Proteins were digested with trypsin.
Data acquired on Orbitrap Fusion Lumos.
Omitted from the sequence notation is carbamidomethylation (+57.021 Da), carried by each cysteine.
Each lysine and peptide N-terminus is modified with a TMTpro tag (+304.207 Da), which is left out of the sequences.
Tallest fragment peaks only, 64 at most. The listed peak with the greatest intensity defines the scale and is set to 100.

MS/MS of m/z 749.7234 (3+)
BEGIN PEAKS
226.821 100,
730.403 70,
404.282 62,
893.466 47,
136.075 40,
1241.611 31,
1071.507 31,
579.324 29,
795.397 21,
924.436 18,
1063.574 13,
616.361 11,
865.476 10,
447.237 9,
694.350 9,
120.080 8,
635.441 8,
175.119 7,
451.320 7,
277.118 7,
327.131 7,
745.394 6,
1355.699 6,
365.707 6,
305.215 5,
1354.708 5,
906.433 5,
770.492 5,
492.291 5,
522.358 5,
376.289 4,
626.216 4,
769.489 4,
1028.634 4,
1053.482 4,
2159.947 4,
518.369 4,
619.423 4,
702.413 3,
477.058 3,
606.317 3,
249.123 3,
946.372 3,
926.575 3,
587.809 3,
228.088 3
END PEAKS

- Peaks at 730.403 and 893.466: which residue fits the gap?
  Observed difference: 163.063. Matching residue: tyrosine (Y). Residue mass: 163.063.

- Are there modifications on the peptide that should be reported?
  Nope.

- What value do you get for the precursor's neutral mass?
  Result 2246.148 Da; calc: (m/z − 1.00728) × 3.

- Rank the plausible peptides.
  * VPDNYIGLFETDSGFLR 99%

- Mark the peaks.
  730.403	b4
404.282	b1
893.466	b5
136.075	Y immonium
1241.611	y11
1071.507	y9
579.324	y5
795.397	y7
924.436	y8
1063.574	b7
616.361	b3
865.476	a5
694.350	y6
120.080	F immonium
175.119	y1
277.118	internal-FE
327.131	internal-PDN
305.215	intact tag
906.433	y8-H2O
492.291	y4
376.289	a1
702.413	a4
249.123	internal-FE-CO

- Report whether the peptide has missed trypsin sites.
  No, none.

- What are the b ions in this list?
  b1, b3, b4, b5 and b7.

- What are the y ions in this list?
  y1, y4, y5, y6, y7, y8, y9 and y11.

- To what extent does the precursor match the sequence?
  theoretical_mz=749.7254; error=-2.7 ppm.